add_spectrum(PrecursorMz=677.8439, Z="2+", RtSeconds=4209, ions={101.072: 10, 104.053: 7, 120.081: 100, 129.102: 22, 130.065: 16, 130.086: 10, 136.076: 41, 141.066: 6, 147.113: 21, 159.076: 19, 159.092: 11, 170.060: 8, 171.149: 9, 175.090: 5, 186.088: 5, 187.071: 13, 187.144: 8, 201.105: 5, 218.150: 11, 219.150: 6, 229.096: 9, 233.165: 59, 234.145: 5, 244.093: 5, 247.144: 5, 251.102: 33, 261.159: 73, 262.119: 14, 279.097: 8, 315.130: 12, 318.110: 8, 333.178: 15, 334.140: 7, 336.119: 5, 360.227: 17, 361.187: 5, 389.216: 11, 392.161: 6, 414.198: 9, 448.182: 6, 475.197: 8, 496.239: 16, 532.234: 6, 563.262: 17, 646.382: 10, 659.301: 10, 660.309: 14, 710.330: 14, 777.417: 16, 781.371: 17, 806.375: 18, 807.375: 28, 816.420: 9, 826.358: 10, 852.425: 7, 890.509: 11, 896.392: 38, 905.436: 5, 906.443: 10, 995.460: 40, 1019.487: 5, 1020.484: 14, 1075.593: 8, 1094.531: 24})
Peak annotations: y1 147.113, y4 389.216, y5 563.262, y6 710.330, y7 781.371, y8 896.392, y9 995.460, b2 261.159, b3 360.227, b10 1094.531, y1-H2O 129.102, y1-NH3 130.086, a2 233.165, int. DA-CO 159.076, int. AN 186.088, int. DA 187.071, int. FV-CO 219.150, int. FV 247.144, int. DAF 334.140, imm F 120.081
Likeliest peptide: LFVVDAFC(+71.04)GANK
Estimated probability: 75%
Could also be: none in contention

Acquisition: The sample originates from Segatella baroniae B14. Protein extraction, SDS-PAGE, in-gel tryptic digest, STAGE tips; nano-LC (C18, 110 min gradient) on Q Exactive HF-X, label-free quantification with MaxQuant. Proteins were proteolysed with trypsin. The spectra were recorded with HCD fragmentation.